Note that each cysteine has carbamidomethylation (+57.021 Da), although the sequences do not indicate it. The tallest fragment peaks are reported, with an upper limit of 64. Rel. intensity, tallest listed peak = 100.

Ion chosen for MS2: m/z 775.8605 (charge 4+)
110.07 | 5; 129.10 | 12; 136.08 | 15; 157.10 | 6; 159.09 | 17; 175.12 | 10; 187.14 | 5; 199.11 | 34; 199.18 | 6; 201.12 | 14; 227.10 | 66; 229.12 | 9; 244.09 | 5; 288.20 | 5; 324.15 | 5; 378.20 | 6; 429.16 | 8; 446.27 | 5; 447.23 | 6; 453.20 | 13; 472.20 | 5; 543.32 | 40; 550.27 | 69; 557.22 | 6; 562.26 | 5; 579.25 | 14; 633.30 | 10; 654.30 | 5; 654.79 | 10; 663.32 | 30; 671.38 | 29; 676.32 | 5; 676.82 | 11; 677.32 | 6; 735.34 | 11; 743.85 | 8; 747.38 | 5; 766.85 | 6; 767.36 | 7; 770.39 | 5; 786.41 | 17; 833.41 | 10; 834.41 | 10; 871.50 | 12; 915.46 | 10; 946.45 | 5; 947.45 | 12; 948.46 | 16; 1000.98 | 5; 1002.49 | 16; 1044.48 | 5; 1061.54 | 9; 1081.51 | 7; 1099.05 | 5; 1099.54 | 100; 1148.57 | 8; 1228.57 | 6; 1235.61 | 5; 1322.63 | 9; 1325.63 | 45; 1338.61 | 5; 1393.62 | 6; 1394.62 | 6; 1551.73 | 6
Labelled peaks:
110.07 imm H
129.10 a2
136.08 imm Y
157.10 b2
159.09 imm W
175.12 y1
199.11 internal PE-CO
227.10 internal PE
244.09 internal DQ
288.20 y2
324.15 internal PEP
429.16 internal PSED
446.27 y4
453.20 internal PEPE
543.32 y5
550.27 y10++
557.22 internal PSEDQ
579.25 internal PGSEHA
663.32 y12++
671.38 y6
735.34 b8
767.36 y14-H2O++
786.41 y7
915.46 y8
1002.49 y9
1099.54 y10
1228.57 y11
1325.63 y12
1551.73 y14
Proposed peptides:
  GVPGSEHAPPPSSWYPEPEPSEDQPSALR [near certain, 99%]
Formula: C137H198N36O47
Calculated monoisotopic mass: 3099.4210 Da
Mass error: -2.6 ppm
Share of listed intensity explained: 70%
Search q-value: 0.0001
From protein: BLOC-1-related complex subunit 6 (Borcs6, Q9D6W8)
Location: 96-124
Taxon: Mus musculus
Residues the ladder does not order: G1-V2, P3-A8, P9-Y15, P16-E17, S26-A27
Likely interfering peptide: DISSSLNSLADSNAR/2 at m/z 775.37, with b2 229.12, y4 447.23, y5 562.26, y6 633.30, y8 833.41, y9 947.45

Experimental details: Sample species: Mus musculus. For digestion, trypsin was used. Spectra were acquired by HCD fragmentation; the instrument was Orbitrap Fusion Lumos.